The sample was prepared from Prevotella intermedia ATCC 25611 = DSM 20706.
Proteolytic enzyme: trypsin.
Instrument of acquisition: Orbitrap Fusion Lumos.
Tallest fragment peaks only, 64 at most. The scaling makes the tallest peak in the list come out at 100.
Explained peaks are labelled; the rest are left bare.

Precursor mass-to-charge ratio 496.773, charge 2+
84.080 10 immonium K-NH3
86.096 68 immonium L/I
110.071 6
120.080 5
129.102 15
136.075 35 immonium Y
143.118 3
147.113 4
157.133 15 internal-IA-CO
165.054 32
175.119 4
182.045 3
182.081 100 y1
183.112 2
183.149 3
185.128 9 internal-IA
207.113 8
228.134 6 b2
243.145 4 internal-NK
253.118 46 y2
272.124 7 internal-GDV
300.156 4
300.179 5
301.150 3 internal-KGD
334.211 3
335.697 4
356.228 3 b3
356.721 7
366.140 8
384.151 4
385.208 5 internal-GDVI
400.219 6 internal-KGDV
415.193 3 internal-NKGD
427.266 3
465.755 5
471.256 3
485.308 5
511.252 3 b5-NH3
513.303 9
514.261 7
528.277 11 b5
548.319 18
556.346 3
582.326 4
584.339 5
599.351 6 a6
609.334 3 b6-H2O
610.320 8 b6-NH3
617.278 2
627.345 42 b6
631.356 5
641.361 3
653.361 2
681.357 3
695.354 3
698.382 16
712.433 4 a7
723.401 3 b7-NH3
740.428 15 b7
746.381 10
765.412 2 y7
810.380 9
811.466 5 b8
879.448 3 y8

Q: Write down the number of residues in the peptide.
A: Its length is 9 residues.

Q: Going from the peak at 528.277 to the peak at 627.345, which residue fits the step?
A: The gap comes to 99.068. The residue that fits is valine (V), residue mass 99.068.

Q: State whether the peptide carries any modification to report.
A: No, none to report.

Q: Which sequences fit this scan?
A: INKGDVIAY
Match probability: 0.99

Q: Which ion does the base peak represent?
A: The ion y1 accounts for m/z 182.081: the last residue (Y), charge 1+.

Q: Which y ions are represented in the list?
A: y1, y2, y7 and y8.

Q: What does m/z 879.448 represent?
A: At m/z 879.448: y8, corresponding to the last 8 residues (NKGDVIAY), charge 1+.